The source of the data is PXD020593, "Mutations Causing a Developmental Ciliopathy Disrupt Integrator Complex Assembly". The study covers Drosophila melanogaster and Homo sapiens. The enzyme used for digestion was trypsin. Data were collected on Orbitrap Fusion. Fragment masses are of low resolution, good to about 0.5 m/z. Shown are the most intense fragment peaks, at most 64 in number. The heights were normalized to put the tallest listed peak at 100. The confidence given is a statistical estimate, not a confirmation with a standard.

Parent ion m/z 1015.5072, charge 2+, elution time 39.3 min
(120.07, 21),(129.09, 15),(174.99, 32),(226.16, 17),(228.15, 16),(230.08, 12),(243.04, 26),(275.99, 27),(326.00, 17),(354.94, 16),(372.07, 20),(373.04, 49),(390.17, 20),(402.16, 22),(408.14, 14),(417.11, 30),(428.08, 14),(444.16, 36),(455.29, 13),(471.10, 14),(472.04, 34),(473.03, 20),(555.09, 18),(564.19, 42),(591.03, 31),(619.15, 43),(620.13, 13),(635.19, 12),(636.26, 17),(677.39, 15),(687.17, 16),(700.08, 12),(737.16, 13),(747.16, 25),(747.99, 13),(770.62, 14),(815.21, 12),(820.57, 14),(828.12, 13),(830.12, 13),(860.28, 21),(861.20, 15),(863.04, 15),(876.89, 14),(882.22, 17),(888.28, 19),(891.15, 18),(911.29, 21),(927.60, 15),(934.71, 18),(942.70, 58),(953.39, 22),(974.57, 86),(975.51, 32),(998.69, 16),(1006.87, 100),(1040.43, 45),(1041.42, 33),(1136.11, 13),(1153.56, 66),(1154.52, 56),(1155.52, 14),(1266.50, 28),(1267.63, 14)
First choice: QNM[Oxidation]VM[Oxidation]QIISEFIFLER - confident
Modifications: oxidation on M3 and oxidation on M5
Chemical formula: C90H144N22O27S2
Intensity explained: 51%
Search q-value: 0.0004
Taxon: Drosophila melanogaster
Order taken from the database: Q1-N2, V4-M5, E10-F11, L14-E15
Interpreted peaks:
(120.07, 21) imm. F,(129.09, 15) unassigned,(174.99, 32) y1,(226.16, 17) unassigned,(228.15, 16) unassigned,(230.08, 12) unassigned,(243.04, 26) b2,(275.99, 27) unassigned,(326.00, 17) unassigned,(354.94, 16) unassigned,(372.07, 20) b3-H2O,(373.04, 49) b3-NH3,(390.17, 20) b3,(402.16, 22) unassigned,(408.14, 14) unassigned,(417.11, 30) y3,(428.08, 14) unassigned,(444.16, 36) unassigned,(455.29, 13) unassigned,(471.10, 14) b4-H2O,(472.04, 34) b4-NH3,(473.03, 20) unassigned,(555.09, 18) unassigned,(564.19, 42) y4,(591.03, 31) unassigned,(619.15, 43) b5-NH3,(620.13, 13) b5-NH3 isotope,(635.19, 12) unassigned,(636.26, 17) b5,(677.39, 15) y5,(687.17, 16) unassigned,(700.08, 12) unassigned,(737.16, 13) unassigned,(747.16, 25) b6-NH3,(747.99, 13) b6-NH3 isotope,(770.62, 14) unassigned,(815.21, 12) unassigned,(820.57, 14) unassigned,(828.12, 13) unassigned,(830.12, 13) unassigned,(860.28, 21) b7-NH3,(861.20, 15) unassigned,(863.04, 15) unassigned,(876.89, 14) unassigned,(882.22, 17) unassigned,(888.28, 19) unassigned,(891.15, 18) unassigned,(911.29, 21) unassigned,(927.60, 15) unassigned,(934.71, 18) unassigned,(942.70, 58) unassigned,(953.39, 22) y7,(974.57, 86) unassigned,(975.51, 32) unassigned,(998.69, 16) unassigned,(1006.87, 100) precursor-H2O²⁺,(1040.43, 45) y8,(1041.42, 33) y8 isotope,(1136.11, 13) unassigned,(1153.56, 66) y9,(1154.52, 56) y9 isotope,(1155.52, 14) unassigned,(1266.50, 28) y10,(1267.63, 14) y10 isotope